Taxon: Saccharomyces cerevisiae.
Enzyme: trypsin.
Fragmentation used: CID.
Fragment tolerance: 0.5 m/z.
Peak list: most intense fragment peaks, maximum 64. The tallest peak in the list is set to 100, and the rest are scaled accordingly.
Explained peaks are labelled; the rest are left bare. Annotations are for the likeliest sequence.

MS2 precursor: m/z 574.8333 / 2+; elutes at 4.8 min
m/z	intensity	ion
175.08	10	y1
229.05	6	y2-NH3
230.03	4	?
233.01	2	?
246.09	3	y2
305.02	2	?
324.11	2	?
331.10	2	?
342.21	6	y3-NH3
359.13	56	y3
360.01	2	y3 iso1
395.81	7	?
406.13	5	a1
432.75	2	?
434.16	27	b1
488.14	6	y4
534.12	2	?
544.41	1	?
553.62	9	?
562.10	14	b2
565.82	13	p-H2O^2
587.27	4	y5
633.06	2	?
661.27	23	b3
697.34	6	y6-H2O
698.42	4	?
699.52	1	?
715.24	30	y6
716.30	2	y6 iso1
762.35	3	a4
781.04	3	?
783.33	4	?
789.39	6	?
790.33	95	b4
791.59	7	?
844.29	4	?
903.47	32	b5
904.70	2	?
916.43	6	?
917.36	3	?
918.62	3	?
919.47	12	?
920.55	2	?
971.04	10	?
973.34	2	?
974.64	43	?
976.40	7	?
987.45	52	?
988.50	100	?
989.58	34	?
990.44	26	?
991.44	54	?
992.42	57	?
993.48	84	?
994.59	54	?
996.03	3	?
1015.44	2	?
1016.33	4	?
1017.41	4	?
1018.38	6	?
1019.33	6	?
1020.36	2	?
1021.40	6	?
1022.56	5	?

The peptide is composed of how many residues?
7 residues in total.

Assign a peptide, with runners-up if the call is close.
(itraq8)-EQVEIAR [99%]

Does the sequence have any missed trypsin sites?
None.

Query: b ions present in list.
b1, b2, b3, b4 and b5.

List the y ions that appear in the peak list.
y1, y2, y3, y4, y5 and y6.